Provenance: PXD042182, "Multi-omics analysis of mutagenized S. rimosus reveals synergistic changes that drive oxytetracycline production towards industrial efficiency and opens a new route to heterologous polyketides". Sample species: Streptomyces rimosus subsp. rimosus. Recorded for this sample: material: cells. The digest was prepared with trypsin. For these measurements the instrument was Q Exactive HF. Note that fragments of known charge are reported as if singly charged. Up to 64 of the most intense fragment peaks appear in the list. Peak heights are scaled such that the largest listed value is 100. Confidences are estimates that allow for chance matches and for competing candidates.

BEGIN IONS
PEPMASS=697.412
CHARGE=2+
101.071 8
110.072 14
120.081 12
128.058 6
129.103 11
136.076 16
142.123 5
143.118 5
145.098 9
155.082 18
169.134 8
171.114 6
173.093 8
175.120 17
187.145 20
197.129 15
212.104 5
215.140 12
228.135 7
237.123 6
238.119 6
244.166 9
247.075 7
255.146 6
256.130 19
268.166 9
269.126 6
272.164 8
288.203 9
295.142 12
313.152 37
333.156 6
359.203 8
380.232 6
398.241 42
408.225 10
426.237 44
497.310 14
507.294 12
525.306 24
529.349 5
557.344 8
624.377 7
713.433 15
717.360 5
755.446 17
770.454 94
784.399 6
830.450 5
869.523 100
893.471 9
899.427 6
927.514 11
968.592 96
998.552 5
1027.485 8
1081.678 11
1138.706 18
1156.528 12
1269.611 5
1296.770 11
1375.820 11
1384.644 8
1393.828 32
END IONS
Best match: PGTGIVVGGVVVSPR
Certainty: firm
Modified residues: none; Calculated mass: 1392.8089 Da; Explained intensity: 68%; Backbone bonds with an ion: 11 of 14; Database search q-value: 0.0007; Protein: NAD(P)H dehydrogenase (Quinone) (lpdA, A0ABY3Z1J6); Protein positions: 440-454; Organism: Streptomyces rimosus; Observed mass: 1392.809 Da; Order not fixed by the main ion series: G9-V10, S13-P14
Annotated peaks: 175.120 (y1), 359.203 (y3), 557.344 (y5), 713.433 (y7), 770.454 (y8), 869.523 (y9), 968.592 (y10), 1081.678 (y11), 1138.706 (y12), 1296.770 (y14), 155.082 (b2), 256.130 (b3), 313.152 (b4), 426.237 (b5), 525.306 (b6), 624.377 (b7), 255.146 (y2-NH3), 238.119 (b3-H2O), 295.142 (b4-H2O), 408.225 (b5-H2O), 507.294 (b6-H2O), 228.135 (a3), 398.241 (a5), 497.310 (a6), 1393.828 (precursor), 143.118 (int(GI-CO)), 171.114 (int(GI)), 272.164 (int(TGI))